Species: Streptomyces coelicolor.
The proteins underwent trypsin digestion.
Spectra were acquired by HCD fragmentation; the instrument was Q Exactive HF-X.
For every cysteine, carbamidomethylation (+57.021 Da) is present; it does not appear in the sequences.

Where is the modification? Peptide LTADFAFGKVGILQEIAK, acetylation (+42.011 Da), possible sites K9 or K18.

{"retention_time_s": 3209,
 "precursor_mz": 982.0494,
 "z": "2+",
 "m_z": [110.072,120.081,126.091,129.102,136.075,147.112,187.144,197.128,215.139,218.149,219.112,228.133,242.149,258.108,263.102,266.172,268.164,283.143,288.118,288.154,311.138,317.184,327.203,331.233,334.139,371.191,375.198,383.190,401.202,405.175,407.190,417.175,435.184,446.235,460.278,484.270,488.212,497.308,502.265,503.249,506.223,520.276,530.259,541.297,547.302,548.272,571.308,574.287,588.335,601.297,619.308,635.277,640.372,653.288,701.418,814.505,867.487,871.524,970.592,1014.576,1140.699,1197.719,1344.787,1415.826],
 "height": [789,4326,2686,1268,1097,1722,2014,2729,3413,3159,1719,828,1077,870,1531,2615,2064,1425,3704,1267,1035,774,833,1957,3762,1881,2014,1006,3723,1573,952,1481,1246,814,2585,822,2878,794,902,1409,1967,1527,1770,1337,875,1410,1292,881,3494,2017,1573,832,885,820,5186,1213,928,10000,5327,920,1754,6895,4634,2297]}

The location is K9: LTADFAFGK[Acetyl]VGILQEIAK. There is a fit between y6 at 701.418, y8 at 871.524 and y9 at 970.592 and K9, and none between y6 at 701.418, y8 at 871.524 and y9 at 970.592 and K18.

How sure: 99%
Assigned peaks:
ion	m/z
y1	147.112
y2	218.149
y3	331.233
y4	460.278
y5	588.335
y6	701.418
y7	814.505
y8	871.524
y9	970.592
y10	1140.699
y11	1197.719
y12	1344.787
y13	1415.826
b2	215.139
b4	401.202
b5	548.272
b6	619.308
y1-18	129.102
y5-17	571.308
b2-18	197.128
b3-18	268.164
b4-18	383.190
b5-18	530.259
b6-18	601.297
a2	187.144
a5	520.276
internal-FA	219.112
internal-GK[Acetyl]	228.133
internal-LQ	242.149
internal-QE	258.108
internal-DF	263.102
internal-TAD	288.118
internal-GK[Acetyl]V	327.203
internal-ADF	334.139
internal-LQE	371.191
internal-ADFA	405.175
internal-TADF	435.184
immonium F	120.081
immonium K(ac)-17	126.091